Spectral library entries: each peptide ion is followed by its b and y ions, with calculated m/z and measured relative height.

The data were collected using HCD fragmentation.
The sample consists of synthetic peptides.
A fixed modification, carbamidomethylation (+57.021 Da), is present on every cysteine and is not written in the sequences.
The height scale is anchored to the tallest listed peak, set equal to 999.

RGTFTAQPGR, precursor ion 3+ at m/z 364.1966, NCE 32
[158.09] 80 [b3(2+)] / [165.10] 100 [y3(2+)] / [175.12] 370 [y1] / [214.13] 50 [b2] / [232.14] 160 [y2] /
[282.15] 20 [b5(2+)] / [315.18] 250 [b3] / [329.19] 999 [y3] / [457.25] 120 [y4] / [462.25] 260 [b4] /
[528.29] 130 [y5] / [563.29] 260 [b5] / [629.34] 20 [y6] / [634.33] 150 [b6] / [762.39] 10 [b7]

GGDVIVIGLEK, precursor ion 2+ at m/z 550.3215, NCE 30
[115.05] 50 [b2] / [147.11] 40 [y1] / [230.08] 500 [b3] / [276.16] 80 [y2] / [329.15] 340 [b4] /
[386.25] 10 [y7(2+)] / [389.24] 40 [y3] / [442.23] 110 [b5] / [446.26] 270 [y4] / [541.30] 60 [b6] /
[559.34] 360 [y5] / [658.41] 779 [y6] / [771.50] 999 [y7] / [870.57] 100 [y8] / [985.59] 20 [y9]

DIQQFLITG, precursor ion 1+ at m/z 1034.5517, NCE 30
[229.12] 240 [b2] / [290.17] 30 [y3] / [357.18] 569 [b3] / [485.24] 709 [b4] / [632.30] 999 [b5] /
[745.39] 360 [b6] / [858.47] 70 [b7]

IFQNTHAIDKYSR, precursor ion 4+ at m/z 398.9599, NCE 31
[175.12] 999 [y1] / [261.16] 80 [b2] / [262.15] 290 [y2] / [277.16] 100 [y4(2+)] / [334.67] 70 [y5(2+)] /
[389.22] 80 [b3] / [390.21] 260 [b10(3+)] / [391.21] 110 [y6(2+)] / [425.21] 779 [y3] / [426.73] 250 [y7(2+)] /
[493.92] 80 [y12(3+)] / [495.26] 649 [y8(2+)] / [503.26] 150 [b4] / [545.79] 280 [y9(2+)] / [553.31] 599 [y4] /
[602.81] 789 [y10(2+)] / [666.84] 190 [y11(2+)] / [668.34] 799 [y5] / [781.42] 440 [y6] / [852.46] 569 [y7] /
[989.52] 130 [y8]

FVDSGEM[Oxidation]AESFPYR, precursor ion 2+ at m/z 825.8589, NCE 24
[175.12] 100 [y1] / [247.14] 410 [b2] / [338.18] 50 [y2] / [362.17] 280 [b3] / [435.24] 999 [y3] /
[449.20] 110 [b4] / [506.22] 40 [b5] / [508.73] 20 [y8(2+)] / [582.30] 290 [y4] / [601.76] 40 [y10(2+)] /
[635.27] 80 [b6] / [645.28] 90 [y11(2+)] / [669.34] 430 [y5] / [702.79] 240 [y12(2+)] / [752.32] 70 [y13(2+)] /
[782.30] 60 [b7] / [798.38] 300 [y6] / [853.34] 70 [b8] / [869.42] 340 [y7] / [982.38] 100 [b9] /
[1016.45] 310 [y8] / [1069.41] 80 [b10] / [1145.49] 130 [y9] / [1202.51] 290 [y10] / [1216.48] 90 [b11] /
[1289.55] 270 [y11] / [1404.57] 639 [y12] / [1503.64] 10 [y13]

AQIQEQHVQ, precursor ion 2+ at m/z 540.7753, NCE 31
[147.08] 100 [y1] / [200.10] 999 [b2] / [246.14] 70 [y2] / [313.19] 100 [b3] / [383.20] 270 [y3] /
[384.69] 20 [y6(2+)] / [441.23] 30 [y7(2+)] / [511.26] 80 [y4] / [640.30] 250 [y5] / [768.36] 280 [y6] /
[835.41] 40 [b7] / [881.45] 569 [y7]

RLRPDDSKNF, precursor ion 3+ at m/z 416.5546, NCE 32
[166.09] 260 [y1] / [213.65] 70 [b3(2+)] / [270.19] 30 [b2] / [280.13] 50 [y2] / [319.69] 330 [b5(2+)] /
[377.20] 729 [b6(2+)] / [420.72] 240 [b7(2+)] / [426.29] 40 [b3] / [484.77] 999 [b8(2+)] / [495.26] 20 [y4] /
[541.79] 240 [b9(2+)] / [638.37] 20 [b5] / [753.40] 20 [b6] / [840.43] 20 [b7]

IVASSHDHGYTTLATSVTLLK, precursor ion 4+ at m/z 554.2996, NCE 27
[147.11] 136 [y1] / [187.14] 45 [y3(2+)] / [213.16] 575 [b2] / [237.67] 15 [y4(2+)] / [260.20] 151 [y2] /
[284.20] 61 [b3] / [330.72] 61 [y6(2+)] / [373.28] 91 [y3] / [381.24] 272 [y7(2+)] / [416.76] 30 [y8(2+)] /
[424.21] 15 [b8(2+)] / [474.33] 515 [y4] / [518.92] 30 [b15(3+)] / [534.25] 121 [b10(2+)] / [573.40] 530 [y5] /
[584.77] 242 [b11(2+)] / [635.30] 787 [b12(2+)] / [644.33] 30 [y18(3+)] / [660.43] 999 [y6] / [668.01] 76 [y19(3+)] /
[691.84] 515 [b13(2+)] / [727.36] 560 [b14(2+)] / [761.48] 984 [y7] / [777.88] 45 [b15(2+)] / [832.51] 545 [y8] /
[847.41] 30 [b8] / [904.43] 15 [b9] / [945.60] 61 [y9] / [1067.49] 45 [b10]

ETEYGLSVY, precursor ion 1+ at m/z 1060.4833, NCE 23
[231.10] 25 [b2] / [281.15] 37 [y2] / [360.14] 112 [b3] / [368.18] 50 [y3] / [481.27] 62 [y4] /
[523.20] 112 [b4] / [538.29] 162 [y5] / [580.22] 250 [b5] / [693.31] 999 [b6] / [701.35] 375 [y6] /
[780.34] 612 [b7] / [830.39] 87 [y7] / [879.41] 599 [b8]